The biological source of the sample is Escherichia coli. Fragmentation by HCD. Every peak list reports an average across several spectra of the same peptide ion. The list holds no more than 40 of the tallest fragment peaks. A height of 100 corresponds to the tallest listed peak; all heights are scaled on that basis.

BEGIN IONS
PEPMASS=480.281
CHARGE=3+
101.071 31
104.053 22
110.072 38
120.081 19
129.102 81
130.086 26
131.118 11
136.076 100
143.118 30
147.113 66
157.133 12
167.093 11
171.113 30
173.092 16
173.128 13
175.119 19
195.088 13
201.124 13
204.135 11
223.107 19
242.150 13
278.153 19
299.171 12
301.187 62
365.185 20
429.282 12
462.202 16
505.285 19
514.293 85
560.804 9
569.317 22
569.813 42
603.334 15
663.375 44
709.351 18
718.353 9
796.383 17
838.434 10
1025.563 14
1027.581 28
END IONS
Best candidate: IGIQPGH[Carbamidomethyl]IHKPGK
Posterior probability: 0.50
Competing matches: IGIQPGHIH[Carbamidomethyl]KPGK (prob. 0.45)
Species: Escherichia coli
Fragment annotation (best match): 147.113 (y1) | 204.135 (y2) | 301.187 (y3) | 429.282 (y4) | 1027.581 (y9) | 514.293 (y9(2+)) | 663.375 (y12(2+)) | 171.113 (b2) | 129.102 (y1-H2O) | 130.086 (y1-NH3) | 143.118 (a2) | 242.150 (int IQ) | 299.171 (int GIQ) | 101.071 (Imm-Q) | 110.072 (Imm-H)